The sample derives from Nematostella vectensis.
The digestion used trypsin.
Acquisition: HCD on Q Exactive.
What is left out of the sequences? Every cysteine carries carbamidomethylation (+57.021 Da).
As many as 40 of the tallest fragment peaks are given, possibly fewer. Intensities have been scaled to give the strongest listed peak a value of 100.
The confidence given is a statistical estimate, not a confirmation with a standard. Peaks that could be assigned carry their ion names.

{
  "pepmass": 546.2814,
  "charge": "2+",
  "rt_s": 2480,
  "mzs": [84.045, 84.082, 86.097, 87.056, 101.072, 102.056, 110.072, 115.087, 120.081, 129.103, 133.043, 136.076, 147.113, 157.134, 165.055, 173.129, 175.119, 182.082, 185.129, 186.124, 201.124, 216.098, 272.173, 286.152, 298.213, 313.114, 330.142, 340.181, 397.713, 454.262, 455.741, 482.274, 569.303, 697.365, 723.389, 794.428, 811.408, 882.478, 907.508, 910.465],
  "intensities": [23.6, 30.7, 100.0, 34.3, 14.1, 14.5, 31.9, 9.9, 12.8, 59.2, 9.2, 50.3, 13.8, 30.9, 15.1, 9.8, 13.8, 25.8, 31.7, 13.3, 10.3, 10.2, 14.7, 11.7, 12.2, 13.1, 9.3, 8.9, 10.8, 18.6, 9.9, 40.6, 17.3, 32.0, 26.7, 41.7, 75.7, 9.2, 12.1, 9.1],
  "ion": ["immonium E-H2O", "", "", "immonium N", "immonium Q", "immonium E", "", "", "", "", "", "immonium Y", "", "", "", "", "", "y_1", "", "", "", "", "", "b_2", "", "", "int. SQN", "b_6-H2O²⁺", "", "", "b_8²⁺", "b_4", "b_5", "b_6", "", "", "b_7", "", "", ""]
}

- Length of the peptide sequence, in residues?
  9 residues long.

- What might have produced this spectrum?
  REPVSQNVY - high, 99%

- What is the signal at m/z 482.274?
  m/z 482.274 is assigned as b_4, that is, the first 4 residues (REPV), charge 1+.

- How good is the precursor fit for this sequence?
  The theoretical m/z is 546.2776, which gives an error of +6.9 ppm.